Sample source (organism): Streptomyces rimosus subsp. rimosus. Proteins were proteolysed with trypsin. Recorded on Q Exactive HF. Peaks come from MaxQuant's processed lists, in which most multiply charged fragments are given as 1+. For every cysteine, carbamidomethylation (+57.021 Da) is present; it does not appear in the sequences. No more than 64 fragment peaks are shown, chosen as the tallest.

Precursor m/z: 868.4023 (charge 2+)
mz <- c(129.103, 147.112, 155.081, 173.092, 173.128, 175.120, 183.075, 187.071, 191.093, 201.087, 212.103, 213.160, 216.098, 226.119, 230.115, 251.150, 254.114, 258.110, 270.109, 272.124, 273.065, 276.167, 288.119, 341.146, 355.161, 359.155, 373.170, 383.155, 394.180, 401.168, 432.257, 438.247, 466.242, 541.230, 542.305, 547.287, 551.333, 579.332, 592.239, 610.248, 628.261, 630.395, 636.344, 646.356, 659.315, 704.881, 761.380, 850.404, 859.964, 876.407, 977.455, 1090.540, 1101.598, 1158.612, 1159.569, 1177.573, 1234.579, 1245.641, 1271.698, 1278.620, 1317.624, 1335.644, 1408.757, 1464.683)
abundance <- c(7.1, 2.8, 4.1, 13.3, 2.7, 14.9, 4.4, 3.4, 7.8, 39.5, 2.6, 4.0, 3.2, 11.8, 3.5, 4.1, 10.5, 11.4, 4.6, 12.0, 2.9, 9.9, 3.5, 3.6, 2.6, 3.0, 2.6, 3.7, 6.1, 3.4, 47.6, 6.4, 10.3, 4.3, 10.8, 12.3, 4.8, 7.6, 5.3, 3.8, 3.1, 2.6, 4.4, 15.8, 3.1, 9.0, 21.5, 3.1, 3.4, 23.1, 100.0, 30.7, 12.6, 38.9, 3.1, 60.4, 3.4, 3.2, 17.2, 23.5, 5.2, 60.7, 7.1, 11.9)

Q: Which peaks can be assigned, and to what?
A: 175.120 (y1+) | 276.167 (y2+) | 432.257 (y4+) | 547.287 (y5+) | 646.356 (y6+) | 761.380 (y7+) | 876.407 (y8+) | 977.455 (y9+) | 1090.540 (y10+) | 1177.573 (y11+) | 1278.620 (y12+) | 1335.644 (y13+) | 1464.683 (y14+) | 201.087 (b2+) | 272.124 (b3+) | 401.168 (b4+) | 1159.569 (y11-H2O+) | 1317.624 (y13-H2O+) | 659.315 (y13-H2O++) | 183.075 (b2-H2O+) | 254.114 (b3-H2O+) | 383.155 (b4-H2O+) | 541.230 (b6-H2O+) | 628.261 (b7-H2O+) | 173.092 (a2+) | 373.170 (a4+) | 187.071 (int. EG) | 258.110 (int. AEG) | 270.109 (int. EGT-H2O) | 288.119 (int. EGT) | 359.155 (int. AEGT)

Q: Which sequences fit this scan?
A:
1) EAAEGTSITDDVDGVTR: 99%